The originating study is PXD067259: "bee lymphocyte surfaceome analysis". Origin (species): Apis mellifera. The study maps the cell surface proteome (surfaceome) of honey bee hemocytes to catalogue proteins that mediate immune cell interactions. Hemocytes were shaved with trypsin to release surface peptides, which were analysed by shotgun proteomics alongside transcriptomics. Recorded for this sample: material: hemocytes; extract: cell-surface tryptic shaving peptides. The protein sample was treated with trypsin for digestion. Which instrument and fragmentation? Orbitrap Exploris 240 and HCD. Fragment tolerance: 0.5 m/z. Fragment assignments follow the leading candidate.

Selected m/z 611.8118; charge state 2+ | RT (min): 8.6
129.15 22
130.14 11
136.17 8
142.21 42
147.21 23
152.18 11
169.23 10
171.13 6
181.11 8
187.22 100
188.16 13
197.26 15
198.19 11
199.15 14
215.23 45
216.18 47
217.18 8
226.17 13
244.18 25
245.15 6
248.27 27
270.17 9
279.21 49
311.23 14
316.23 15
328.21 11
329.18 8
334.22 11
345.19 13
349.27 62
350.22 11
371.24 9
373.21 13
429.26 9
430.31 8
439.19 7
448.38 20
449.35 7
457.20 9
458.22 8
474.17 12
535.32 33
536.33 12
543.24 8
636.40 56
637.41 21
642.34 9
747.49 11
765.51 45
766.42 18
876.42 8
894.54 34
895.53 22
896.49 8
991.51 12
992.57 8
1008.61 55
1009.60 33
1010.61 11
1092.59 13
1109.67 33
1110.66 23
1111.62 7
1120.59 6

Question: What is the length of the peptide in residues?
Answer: 11 residues.

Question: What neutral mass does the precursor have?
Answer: In daltons, 1221.609, from (m/z − 1.00728) × 2.

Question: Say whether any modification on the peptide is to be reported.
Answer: None.

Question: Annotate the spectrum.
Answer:
m/z 129.15: y1-H2O
m/z 147.21: y1
m/z 187.22: a2
m/z 197.26: b2-H2O
m/z 215.23: b2
m/z 248.27: y2
m/z 311.23: b3-H2O
m/z 349.27: y3
m/z 350.22: y3 isotope
m/z 448.38: y4
m/z 449.35: y4 isotope
m/z 535.32: y5
m/z 536.33: y5 isotope
m/z 636.40: y6
m/z 637.41: y6 isotope
m/z 747.49: y7-H2O or a7
m/z 765.51: y7
m/z 766.42: y7 isotope
m/z 876.42: y8-H2O
m/z 894.54: y8
m/z 895.53: y8 isotope
m/z 991.51: y9-NH3
m/z 992.57: y9-NH3 isotope
m/z 1008.61: y9
m/z 1009.60: y9 isotope
m/z 1092.59: y10-NH3
m/z 1109.67: y10
m/z 1110.66: y10 isotope

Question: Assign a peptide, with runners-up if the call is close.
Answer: ITNEETSVTTK - high, 99%

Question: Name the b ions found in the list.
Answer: b2.

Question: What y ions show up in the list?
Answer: y1, y2, y3, y4, y5, y6, y7, y8, y9 and y10.